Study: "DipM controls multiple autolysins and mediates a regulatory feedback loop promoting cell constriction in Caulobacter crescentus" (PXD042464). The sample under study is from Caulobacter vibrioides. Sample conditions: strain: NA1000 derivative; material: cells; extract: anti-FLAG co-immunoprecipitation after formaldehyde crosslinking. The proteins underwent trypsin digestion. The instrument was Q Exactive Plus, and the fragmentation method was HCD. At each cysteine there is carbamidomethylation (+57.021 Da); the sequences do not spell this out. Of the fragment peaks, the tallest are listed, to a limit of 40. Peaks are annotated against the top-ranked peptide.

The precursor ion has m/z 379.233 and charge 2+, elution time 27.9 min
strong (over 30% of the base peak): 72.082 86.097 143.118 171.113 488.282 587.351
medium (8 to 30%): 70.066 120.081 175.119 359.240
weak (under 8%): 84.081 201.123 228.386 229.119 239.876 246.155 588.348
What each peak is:
175.12: y1
246.16: y2
359.24: y3
587.35: y5
171.11: b2
143.12: a2
201.12: internal DL-CO
229.12: internal DL
86.10: L/I immonium
Peptide: LGDLLAR, good, 90% / LDGLLAR, speculative, 5%
Another sequence also explains some of the peaks.
Cleavages seen: 4 of 6
Protein: Asparagine synthetase C-terminal domain protein (CCNA_02794, A0A0H3CA04)
Location: 162-168
Precursor neutral mass: 756.451 Da